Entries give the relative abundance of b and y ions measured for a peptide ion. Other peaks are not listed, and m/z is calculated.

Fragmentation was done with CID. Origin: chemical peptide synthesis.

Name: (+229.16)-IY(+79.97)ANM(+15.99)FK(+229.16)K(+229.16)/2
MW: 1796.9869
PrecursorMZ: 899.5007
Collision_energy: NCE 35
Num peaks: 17
343.2543 260 b1
376.2757 999 y1
586.2839 220 b2
606.8624 90 y6^2
657.3210 230 b3
711.8665 340 b7^2
728.3772 310 y7^2
733.5336 589 y2
771.3640 739 b4
880.6021 370 y3
918.3994 110 b5
1027.6375 150 y4
1065.4678 190 b6
1141.6804 230 y5
1212.7175 280 y6
1422.7257 519 b7
1455.7472 190 y7

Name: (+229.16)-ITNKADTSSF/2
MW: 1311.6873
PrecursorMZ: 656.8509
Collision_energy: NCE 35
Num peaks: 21
253.1183 214 y2
340.1503 161 y3
343.2543 36 b1
378.1821 54 y7^2
379.2421 18 b5^2
435.2036 36 y8^2
436.7556 89 b6^2
441.1980 196 y4
444.3019 54 b2
487.2794 232 b7^2
530.7955 553 b8^2
556.2249 999 y5
558.3448 36 b3
574.3115 731 b9^2
627.2620 285 y6
686.4398 500 b4
755.3570 36 y7
757.4769 500 b5
872.5039 678 b6
973.5516 642 b7
1060.5836 285 b8

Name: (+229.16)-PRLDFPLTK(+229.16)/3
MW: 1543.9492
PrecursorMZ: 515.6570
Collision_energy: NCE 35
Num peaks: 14
242.1657 20 b2^2
344.2338 40 y4^2
356.2212 999 b4^2
376.2757 40 y1
429.7554 110 b5^2
477.3234 160 y2
478.2818 130 b6^2
534.8238 50 b7^2
585.3477 20 b8^2
590.4075 50 y3
687.4603 130 y4
711.4351 20 b4
834.5287 180 y5
858.5035 30 b5

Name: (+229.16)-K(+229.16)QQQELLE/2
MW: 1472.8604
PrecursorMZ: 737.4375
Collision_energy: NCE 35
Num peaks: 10
486.3055 70 b4^2
550.8268 589 b5^2
587.4281 40 b1
607.3689 999 b6^2
663.9109 500 b7^2
715.4867 30 b2
843.5453 20 b3
971.6038 20 b4
1100.6465 20 b5
1213.7305 10 b6

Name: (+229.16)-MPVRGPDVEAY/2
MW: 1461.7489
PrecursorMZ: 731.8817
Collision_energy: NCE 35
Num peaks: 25
253.1183 20 y2
361.2107 200 b1
385.7309 20 b5^2
434.2572 20 b6^2
453.7194 10 y8^2
458.2635 10 b2
481.2293 10 y4
491.7707 979 b7^2
541.3049 879 b8^2
557.3318 70 b3
596.2562 10 y5
605.8262 999 b9^2
641.3448 669 b10^2
693.3090 20 y6
713.4330 140 b4
750.3304 10 y7
770.4545 20 b5
867.5072 10 b6
906.4316 30 y8
982.5342 40 b7
1005.5000 10 y9
1081.6025 30 b8
1102.5527 490 y10
1210.6451 30 b9
1281.6823 10 b10

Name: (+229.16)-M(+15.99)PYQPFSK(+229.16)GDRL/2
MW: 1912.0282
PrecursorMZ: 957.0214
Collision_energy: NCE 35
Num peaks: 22
288.2030 170 y2
377.2056 220 b1
460.2514 40 y4
574.8349 20 y8^2
637.3217 40 b3
638.8642 20 y9^2
765.3802 170 b4
768.9222 500 y11^2
813.4235 70 b10^2
817.5093 50 y5
862.4330 20 b5
891.4741 160 b11^2
904.5413 120 y6
1009.5015 30 b6
1051.6097 20 y7
1096.5334 10 b7
1148.6625 639 y8
1276.7211 90 y9
1439.7844 30 y10
1453.7914 20 b8
1536.8372 999 y11
1625.8398 250 b10

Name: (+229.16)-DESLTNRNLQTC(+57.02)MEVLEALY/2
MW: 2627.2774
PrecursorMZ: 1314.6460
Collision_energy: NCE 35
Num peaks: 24
474.2397 20 b2
561.2718 20 b3
674.3558 20 b4
700.8702 20 b10^2
751.3940 20 b11^2
831.4094 20 b12^2
889.4465 10 b6
896.9296 20 b13^2
961.4509 500 b14^2
1010.9851 480 b15^2
1045.5476 40 b7
1067.5271 330 b16^2
1132.0485 919 b17^2
1142.5510 10 y19^2
1159.5905 70 b8
1167.5670 999 b18^2
1224.1090 460 b19^2
1272.6746 50 b9
1400.7332 80 b10
1501.7808 30 b11
1661.8114 10 b12
1792.8519 20 b13
1921.8945 30 b14
1954.9362 10 y16

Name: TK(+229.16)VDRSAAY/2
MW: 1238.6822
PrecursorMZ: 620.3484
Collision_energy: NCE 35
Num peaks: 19
182.0812 26 y1
253.1183 39 y2
324.1554 13 y3
337.2077 13 b4^2
411.1874 13 y4
415.2583 311 b5^2
458.7743 130 b6^2
459.3128 195 b2
494.2929 285 b7^2
529.8114 506 b8^2
558.3813 104 b3
567.2885 999 y5
569.8245 91 y8^2
673.4082 869 b4
682.3155 52 y6
781.3839 104 y7
829.5093 13 b5
987.5784 39 b7
1058.6156 26 b8

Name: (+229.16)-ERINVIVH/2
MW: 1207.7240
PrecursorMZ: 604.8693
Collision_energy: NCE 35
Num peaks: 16
255.1452 114 y2
359.2128 71 b1
368.2292 29 y3
371.7241 14 b4^2
421.2583 71 b5^2
467.2976 14 y4
477.8003 257 b6^2
515.3139 43 b2
527.3345 999 b7^2
581.3406 14 y5
628.3979 14 b3
742.4409 14 b4
841.5093 86 b5
850.5258 29 y7
954.5934 271 b6
1053.6617 742 b7

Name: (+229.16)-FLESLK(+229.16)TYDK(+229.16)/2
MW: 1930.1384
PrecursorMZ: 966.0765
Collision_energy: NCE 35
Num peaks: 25
376.2757 739 y1
377.2386 260 b1
490.3227 130 b2
491.3027 110 y2
556.8394 40 y5^2
588.8733 60 b6^2
613.3815 20 y6^2
619.3653 300 b3
639.3971 40 b7^2
654.3660 120 y3
656.8975 280 y7^2
706.3973 170 b4
721.4188 90 y8^2
755.4137 290 y4
778.4423 859 b9^2
819.4814 100 b5
1112.6716 230 y5
1176.7393 270 b6
1225.7556 90 y6
1277.7870 100 b7
1312.7877 300 y7
1440.8502 70 b8
1441.8303 180 y8
1554.9143 170 y9
1555.8772 999 b9